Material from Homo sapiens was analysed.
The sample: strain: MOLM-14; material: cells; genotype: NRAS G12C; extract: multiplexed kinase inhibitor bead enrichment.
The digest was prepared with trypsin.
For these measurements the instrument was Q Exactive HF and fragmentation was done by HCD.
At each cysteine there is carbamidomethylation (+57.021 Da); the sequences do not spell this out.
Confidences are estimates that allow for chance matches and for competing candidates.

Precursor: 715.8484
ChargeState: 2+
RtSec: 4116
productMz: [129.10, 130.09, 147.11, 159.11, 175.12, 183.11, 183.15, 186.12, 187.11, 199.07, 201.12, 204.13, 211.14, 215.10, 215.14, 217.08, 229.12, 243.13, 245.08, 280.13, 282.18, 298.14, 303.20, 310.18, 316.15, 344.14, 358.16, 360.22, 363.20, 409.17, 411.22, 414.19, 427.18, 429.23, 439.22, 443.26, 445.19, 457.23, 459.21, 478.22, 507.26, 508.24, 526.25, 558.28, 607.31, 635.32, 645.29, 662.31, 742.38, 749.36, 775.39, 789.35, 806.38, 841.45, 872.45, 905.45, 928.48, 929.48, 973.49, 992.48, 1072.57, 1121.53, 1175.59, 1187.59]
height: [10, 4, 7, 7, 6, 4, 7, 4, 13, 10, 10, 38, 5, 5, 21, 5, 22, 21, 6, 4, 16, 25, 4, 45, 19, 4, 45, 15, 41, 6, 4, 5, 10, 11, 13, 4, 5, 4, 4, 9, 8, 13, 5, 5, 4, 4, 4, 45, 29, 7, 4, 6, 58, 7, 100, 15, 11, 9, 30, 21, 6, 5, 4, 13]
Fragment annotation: 806.38 -> y8+, 310.18 -> b3+, 204.13 -> y2+, 742.38 -> y8-CH4SO+, 298.14 -> internal VES-H2O, 992.48 -> y10+, 316.15 -> internal VES, 282.18 -> a3+, 360.22 -> y4+, 905.45 -> y9+, 508.24 -> b5-H2O+, 187.11 -> y2-NH3+, 439.22 -> b4+, 928.48 -> y10-CH4SO+, 129.10 -> y1-H2O+, 507.26 -> y5+, 841.45 -> y9-CH4SO+, 147.11 -> y1+, 749.36 -> y7+, 789.35 -> y8-NH3+, 1121.53 -> y11+, 526.25 -> b5+, 607.31 -> b6-H2O+, 411.22 -> a4+, 635.32 -> y6+, 303.20 -> y3+, 186.12 -> y2-H2O+, 183.11 -> a2+, 130.09 -> y1-NH3+, 443.26 -> y5-CH4SO+
Sequence: (pyro)-QVVESVGNQM(ox)GVGK
Chance of being right: 0.99
Modifications: cyclisation to pyroglutamate on the N-terminus and oxidation on M10
Theoretical neutral mass: 1429.6871 Da
Mass error: -3.4 ppm
Taxon: Homo sapiens
Neutral mass: 1429.682 Da
Residues whose order the peaks leave open: Q1-V3
Probable co-eluting peptide: IEDVTPIPSDSTR [z=2] - 175.12 -> y1+, 243.13 -> b2+, 358.16 -> b3+, 363.20 -> y3+, 457.23 -> b4+, 478.22 -> y4+, 558.28 -> b5+, 662.31 -> y6+, 775.39 -> y7+, 872.45 -> y8+, 973.49 -> y9+, 1072.57 -> y10+, 1187.59 -> y11+